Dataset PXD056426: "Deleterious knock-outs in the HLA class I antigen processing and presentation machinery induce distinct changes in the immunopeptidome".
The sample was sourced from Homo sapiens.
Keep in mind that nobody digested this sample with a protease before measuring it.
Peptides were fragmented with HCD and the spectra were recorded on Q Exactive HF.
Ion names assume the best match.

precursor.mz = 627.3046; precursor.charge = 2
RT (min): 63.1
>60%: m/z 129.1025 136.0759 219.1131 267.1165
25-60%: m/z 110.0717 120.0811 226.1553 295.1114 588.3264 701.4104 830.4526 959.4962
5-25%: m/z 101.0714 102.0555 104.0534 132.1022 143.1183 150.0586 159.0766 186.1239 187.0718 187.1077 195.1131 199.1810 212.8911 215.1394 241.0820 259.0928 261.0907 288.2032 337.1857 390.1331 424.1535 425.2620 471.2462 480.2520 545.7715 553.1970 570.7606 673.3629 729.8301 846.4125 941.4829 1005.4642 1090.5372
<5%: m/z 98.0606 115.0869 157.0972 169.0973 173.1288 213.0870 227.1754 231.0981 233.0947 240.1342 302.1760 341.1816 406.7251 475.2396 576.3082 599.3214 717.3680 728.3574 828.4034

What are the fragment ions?
| m/z | ion |
|---|---|
| 102.0555 | immonium E |
| 104.0534 | immonium M |
| 110.0717 | immonium H |
| 132.1022 | y1 |
| 136.0759 | immonium Y |
| 231.0981 | internal EE-CO |
| 233.0947 | internal ME-CO |
| 241.0820 | internal EE-H2O |
| 259.0928 | internal EE |
| 261.0907 | internal ME |
| 267.1165 | a2 |
| 288.2032 | y2 |
| 295.1114 | b2 |
| 390.1331 | internal MEE |
| 406.7251 | y6-H2O++ |
| 424.1535 | b3 |
| 425.2620 | y3 |
| 471.2462 | y7-H2O++ |
| 480.2520 | y7++ |
| 545.7715 | y8++ |
| 553.1970 | b4 |
| 588.3264 | y4 |
| 701.4104 | y5 |
| 830.4526 | y6 |
| 941.4829 | y7-H2O |
| 959.4962 | y7 |
| 1090.5372 | y8 |

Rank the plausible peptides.
1) YMEEIYHRI, probability 0.99